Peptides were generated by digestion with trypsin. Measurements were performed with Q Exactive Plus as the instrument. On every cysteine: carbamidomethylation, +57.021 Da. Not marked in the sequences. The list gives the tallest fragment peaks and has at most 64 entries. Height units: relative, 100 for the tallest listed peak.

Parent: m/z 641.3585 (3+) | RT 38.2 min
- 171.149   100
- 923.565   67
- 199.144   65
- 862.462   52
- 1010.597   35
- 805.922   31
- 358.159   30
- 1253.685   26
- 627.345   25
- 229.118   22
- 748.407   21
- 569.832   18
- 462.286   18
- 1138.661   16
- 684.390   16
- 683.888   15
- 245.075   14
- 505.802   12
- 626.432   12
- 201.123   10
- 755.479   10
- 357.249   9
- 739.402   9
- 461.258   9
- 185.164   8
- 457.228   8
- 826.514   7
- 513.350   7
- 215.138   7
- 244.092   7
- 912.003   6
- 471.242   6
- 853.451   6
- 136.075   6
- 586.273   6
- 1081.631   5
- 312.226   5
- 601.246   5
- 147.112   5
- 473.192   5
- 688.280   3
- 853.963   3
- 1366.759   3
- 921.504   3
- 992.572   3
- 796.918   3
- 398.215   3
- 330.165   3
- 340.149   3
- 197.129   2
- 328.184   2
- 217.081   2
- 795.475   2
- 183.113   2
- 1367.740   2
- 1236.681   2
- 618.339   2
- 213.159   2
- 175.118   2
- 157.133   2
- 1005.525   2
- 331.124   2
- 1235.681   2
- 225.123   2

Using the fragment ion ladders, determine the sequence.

Since the precursor at m/z 641.3585 has charge 3+, its neutral mass is 1921.054 Da.

y series from the C-terminal end, starting value H2O + H+ (19.018):
y1 147.112: +128.094 = K
y3 357.249: +210.137 = a mass that would fit L/I + P
y4 513.350: +156.101 = R
y5 626.432: +113.082 = L/I
y6 755.479: +129.047 = E
y7 826.514: +71.035 = A
y8 923.565: +97.051 = P
y9 1010.597: +87.032 = S
y10 1081.631: +71.034 = A
y11 1138.661: +57.030 = G
y12 1253.685: +115.024 = a gap consistent with D
y13 1366.759: +113.074 = L/I
MH+ - last y ion: 555.30 = residues left unassigned

b ions in order from the N-terminus, measured from a proton (1.007):
b2 199.144: +198.137 = a gap consistent with V + V
b3 312.226: +113.082 = L/I

Between the cleavages of b 312.226 and y 1366.759, by the precursor mass: 244.08 = a mass that would fit D + E, or M(+15.99) + P

Reading, N- to C-terminus: <gap 198.137>L<gap 244.08>L<gap 115.024>GASPAELR<gap 210.137>K (unresolved stretches are given as masses). I and L are not distinguished.

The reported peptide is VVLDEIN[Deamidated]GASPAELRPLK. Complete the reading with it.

198.137 = VV (calculated 198.137)
244.08 = DE (calculated 244.070)
115.024 = N[Deamidated] (calculated 115.027)
210.137 = PL (calculated 210.137)
Calculated mass 1921.052 Da; observed 1921.054 Da.

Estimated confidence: 0.99
Annotated peaks: 147.112 -> y1+, 357.249 -> y3+, 513.350 -> y4+, 626.432 -> y5+, 755.479 -> y6+, 826.514 -> y7+, 923.565 -> y8+, 462.286 -> y8++, 1010.597 -> y9+, 505.802 -> y9++, 1081.631 -> y10+, 1138.661 -> y11+, 569.832 -> y11++, 1253.685 -> y12+, 627.345 -> y12++, 1366.759 -> y13+, 683.888 -> y13++, 748.407 -> y14++, 805.922 -> y15++, 862.462 -> y16++, 912.003 -> y17++, 199.144 -> b2+, 312.226 -> b3+, 1235.681 -> y12-H2O+, 618.339 -> y12-H2O++, 739.402 -> y14-H2O++, 796.918 -> y15-H2O++, 853.451 -> y16-H2O++, 171.149 -> a2+, 185.164 -> internal VL-CO, 201.123 -> internal LD-CO, 213.159 -> internal VL, 217.081 -> internal DE-CO, 229.118 -> internal LD, 244.092 -> internal N[Deamidated]GA, 245.075 -> internal DE, 328.184 -> internal VLD, 331.124 -> internal N[Deamidated]GAS, 340.149 -> internal LDE-H2O, 358.159 -> internal LDE, 457.228 -> internal VLDE, 471.242 -> internal LDEI, 684.390 -> y13++ isotope, 1236.681 -> y12-H2O+ isotope